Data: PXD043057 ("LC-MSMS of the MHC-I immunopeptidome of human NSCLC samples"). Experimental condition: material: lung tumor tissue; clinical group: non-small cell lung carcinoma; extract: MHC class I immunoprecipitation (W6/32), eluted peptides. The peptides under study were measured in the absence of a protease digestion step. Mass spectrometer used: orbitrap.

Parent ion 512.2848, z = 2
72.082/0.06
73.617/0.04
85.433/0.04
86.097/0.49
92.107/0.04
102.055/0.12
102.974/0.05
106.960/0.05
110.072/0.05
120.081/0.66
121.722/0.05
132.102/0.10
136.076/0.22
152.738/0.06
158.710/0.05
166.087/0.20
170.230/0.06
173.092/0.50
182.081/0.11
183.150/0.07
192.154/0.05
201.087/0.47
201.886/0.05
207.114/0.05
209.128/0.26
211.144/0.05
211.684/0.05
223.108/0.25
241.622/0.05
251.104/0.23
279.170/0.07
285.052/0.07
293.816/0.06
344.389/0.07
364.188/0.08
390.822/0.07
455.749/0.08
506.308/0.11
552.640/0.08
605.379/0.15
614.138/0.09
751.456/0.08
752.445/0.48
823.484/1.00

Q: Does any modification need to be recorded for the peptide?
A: None to report.

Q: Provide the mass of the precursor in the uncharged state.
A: Using (m/z − 1.00728) × 2, the mass is 1022.555 Da.

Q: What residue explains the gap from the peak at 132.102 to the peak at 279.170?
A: Gap 147.068: phenylalanine (F), residue mass 147.068.

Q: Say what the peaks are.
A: 72.082 [imm(V)]; 86.097 [imm(L/I)]; 102.055 [imm(E)]; 120.081 [imm(F)]; 132.102 [y1]; 173.092 [a2]; 201.087 [b2]; 279.170 [y2]; 506.308 [y4]; 605.379 [y5]; 752.445 [y6]; 823.484 [y7]

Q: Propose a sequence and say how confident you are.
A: AEAFVRAFL
Estimated probability: 99%

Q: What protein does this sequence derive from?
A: Ribonuclease P protein subunit p29 (POP4, O95707), residues 27 to 35.

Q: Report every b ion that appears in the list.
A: b2.